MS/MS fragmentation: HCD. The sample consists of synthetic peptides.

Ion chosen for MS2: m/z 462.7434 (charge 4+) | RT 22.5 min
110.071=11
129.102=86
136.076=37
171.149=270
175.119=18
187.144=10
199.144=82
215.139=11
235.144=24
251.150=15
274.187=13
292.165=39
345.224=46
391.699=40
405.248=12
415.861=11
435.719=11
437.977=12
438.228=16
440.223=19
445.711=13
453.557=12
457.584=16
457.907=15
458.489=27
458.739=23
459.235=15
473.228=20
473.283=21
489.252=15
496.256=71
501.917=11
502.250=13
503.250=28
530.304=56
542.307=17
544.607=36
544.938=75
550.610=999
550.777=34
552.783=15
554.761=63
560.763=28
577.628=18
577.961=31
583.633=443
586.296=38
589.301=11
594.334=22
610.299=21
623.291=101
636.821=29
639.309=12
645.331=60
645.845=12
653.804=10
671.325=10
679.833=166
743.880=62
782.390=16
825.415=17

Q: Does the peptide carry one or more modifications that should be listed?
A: No, there is none to report.

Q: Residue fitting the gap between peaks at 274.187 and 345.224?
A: The gap comes to 71.037. The residue that fits is alanine (A), residue mass 71.037.

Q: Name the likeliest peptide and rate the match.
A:
#1 VVYKLHYYHDGQAVR 0.99

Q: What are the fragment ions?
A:
ion	m/z
y13+++	550.61
y14+++	583.63
a2+	171.15
y11++	679.83
y10++	623.29
b2+	199.14
y12+++	496.26
y9++	554.76
y12++	743.88
y6+	645.33
y5+	530.30
y3+	345.22
y7++	391.70
internal-YK	292.17
Y immonium	136.08
parent-NH3++++	458.49
parent-NH3++++ iso1	458.74
y4+	473.28
y8++	473.23
b10+++	440.22
y1+	175.12
internal-YKLH	542.31
y13++	825.42
y14++++ iso1	438.23
y7+	782.39
b11+++	459.24
internal-LH	251.15
y2+	274.19
b12+++ iso1	502.25
y14++++	437.98
y11+++	453.56
internal-YKL	405.25
y10+++	415.86
b12+++	501.92
H immonium	110.07
y11-NH3++	671.33